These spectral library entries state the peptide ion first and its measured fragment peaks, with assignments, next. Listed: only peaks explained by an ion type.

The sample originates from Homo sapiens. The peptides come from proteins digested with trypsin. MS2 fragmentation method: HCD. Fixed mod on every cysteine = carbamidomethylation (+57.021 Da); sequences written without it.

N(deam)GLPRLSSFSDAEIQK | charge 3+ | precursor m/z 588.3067
120.08;99.3 [immonium F] 129.10;44.1 [y1-18] 130.09;7.2 [y1-17] 147.11;20.9 [y1] 173.06;6.6 [b2] 203.07;5.9 [internal SD] 207.11;22.6 [internal SF-28] 235.11;8.1 [internal SF]
257.16;6.6 [y2-18] 258.15;25.2 [a3] 275.17;10.6 [y2] 388.25;7.7 [y3] 403.15;6.7 [internal SDAE] 703.36;41.3 [y6] 739.39;100.0 [y13^2+] 790.40;73.7 [y7]
808.43;6.5 [b8-18] 826.45;23.0 [b8] 973.52;8.3 [b9]
ID confidence: 99%

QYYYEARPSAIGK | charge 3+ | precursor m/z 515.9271
129.10;39.4 [y1-18] 130.09;15.4 [y1-17] 136.08;100.0 [immonium Y] 147.11;18.3 [y1] 171.11;4.2 [internal IG] 186.12;3.8 [y2-18] 187.11;3.3 [y2-17] 204.13;31.5 [y2]
242.15;4.0 [internal AIG] 264.13;6.8 [a2] 274.12;5.9 [b2-18] 400.24;32.1 [y8^2+] 437.18;4.6 [b3-18] 464.77;25.4 [y9^2+] 509.92;42.1 [precursor-18^3+] 510.26;43.8 [precursor-18^3+ isotope]
546.29;46.7 [y10^2+] 606.28;18.7 [b10-18^2+] 627.82;21.3 [y11^2+] 691.33;4.8 [b12-18^2+] 928.51;5.2 [y9]
ID confidence: 99%

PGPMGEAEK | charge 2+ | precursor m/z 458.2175
127.09;12.0 [a2] 129.10;12.0 [y1-18] 130.09;6.1 [y1-17] 147.11;20.7 [y1] 155.08;58.4 [b2] 347.19;11.8 [y3] 381.18;96.5 [y7^2+] 409.69;8.9 [y8^2+]
449.21;8.2 [precursor-18^2+] 533.26;10.8 [y5] 664.30;19.8 [y6] 761.35;77.2 [y7] 818.37;100.0 [y8]
ID confidence: 99%